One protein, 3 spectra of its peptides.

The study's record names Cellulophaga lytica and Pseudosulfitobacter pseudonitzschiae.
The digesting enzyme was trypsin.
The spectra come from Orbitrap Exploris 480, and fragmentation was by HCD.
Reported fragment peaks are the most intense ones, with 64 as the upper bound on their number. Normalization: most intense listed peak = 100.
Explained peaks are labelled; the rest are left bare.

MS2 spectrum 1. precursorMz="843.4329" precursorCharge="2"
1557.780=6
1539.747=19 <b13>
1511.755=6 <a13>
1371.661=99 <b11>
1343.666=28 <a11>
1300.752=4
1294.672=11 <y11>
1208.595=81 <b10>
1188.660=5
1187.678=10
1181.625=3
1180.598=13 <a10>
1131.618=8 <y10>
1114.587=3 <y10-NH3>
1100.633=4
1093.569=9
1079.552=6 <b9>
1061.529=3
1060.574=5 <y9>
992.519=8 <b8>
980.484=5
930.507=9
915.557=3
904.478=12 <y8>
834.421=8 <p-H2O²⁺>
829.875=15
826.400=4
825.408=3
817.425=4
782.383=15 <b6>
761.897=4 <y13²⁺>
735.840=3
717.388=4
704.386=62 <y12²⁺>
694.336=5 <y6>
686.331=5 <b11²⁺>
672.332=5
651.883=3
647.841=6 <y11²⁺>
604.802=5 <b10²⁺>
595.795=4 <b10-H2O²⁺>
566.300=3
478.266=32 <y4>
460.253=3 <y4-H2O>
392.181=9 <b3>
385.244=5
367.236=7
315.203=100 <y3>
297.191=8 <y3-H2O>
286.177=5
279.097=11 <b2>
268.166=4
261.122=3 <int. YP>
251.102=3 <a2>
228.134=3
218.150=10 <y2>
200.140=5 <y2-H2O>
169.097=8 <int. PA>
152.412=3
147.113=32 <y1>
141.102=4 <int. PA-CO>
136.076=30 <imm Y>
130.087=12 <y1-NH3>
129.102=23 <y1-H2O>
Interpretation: YDIYARPISEYPAK 99%
Another precursor seems to contribute: AITVISNAETPTKVLK/2 at m/z 843.00, with 286.177 b3, 385.244 b4, 1100.633 y10, 1300.752 y12

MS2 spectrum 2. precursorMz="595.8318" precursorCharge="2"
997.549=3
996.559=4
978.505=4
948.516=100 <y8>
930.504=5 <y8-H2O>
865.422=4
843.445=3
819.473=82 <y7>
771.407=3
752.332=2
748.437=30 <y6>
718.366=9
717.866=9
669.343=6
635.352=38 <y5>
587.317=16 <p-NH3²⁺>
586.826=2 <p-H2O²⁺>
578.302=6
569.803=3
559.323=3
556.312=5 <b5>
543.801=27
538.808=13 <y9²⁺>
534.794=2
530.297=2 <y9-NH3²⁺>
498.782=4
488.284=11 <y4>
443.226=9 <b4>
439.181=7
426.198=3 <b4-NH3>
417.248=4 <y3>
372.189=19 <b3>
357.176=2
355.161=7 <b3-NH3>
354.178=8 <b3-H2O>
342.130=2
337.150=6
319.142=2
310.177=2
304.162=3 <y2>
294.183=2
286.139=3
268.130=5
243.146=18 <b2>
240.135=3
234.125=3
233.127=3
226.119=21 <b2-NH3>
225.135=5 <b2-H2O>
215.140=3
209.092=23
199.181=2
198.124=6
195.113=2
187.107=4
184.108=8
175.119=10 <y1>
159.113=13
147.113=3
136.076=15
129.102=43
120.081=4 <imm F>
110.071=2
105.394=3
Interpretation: NKEAIFAIER 99%

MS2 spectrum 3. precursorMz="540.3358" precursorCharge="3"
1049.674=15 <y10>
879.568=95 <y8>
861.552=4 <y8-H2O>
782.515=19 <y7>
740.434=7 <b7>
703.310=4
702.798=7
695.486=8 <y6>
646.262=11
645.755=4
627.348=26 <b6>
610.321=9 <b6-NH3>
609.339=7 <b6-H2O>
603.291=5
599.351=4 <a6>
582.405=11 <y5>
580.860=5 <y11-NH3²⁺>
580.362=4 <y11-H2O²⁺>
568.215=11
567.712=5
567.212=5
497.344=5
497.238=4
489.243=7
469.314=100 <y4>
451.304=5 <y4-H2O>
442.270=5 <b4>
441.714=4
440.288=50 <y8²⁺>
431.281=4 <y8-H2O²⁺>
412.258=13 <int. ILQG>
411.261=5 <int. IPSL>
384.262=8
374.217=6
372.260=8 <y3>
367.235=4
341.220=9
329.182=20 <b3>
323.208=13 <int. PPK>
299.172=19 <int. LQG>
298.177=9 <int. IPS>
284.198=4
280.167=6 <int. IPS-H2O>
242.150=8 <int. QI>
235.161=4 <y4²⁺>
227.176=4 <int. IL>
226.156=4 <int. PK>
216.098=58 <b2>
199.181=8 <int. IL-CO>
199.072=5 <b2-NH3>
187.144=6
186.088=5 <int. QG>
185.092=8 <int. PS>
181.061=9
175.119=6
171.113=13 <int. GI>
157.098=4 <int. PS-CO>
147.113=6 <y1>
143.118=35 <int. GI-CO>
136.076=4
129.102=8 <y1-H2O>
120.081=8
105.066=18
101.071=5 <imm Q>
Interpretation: SQILQGIPSLLPPKK 99%

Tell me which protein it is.
Urocanate hydratase (hutU, F0RD00, Cellulophaga lytica).

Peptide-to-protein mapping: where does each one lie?
SQILQGIPSLLPPKK (5-19), YDIYARPISEYPAK (82-95), NKEAIFAIER (632-641).

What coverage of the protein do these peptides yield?
39 of 667 residues (6%).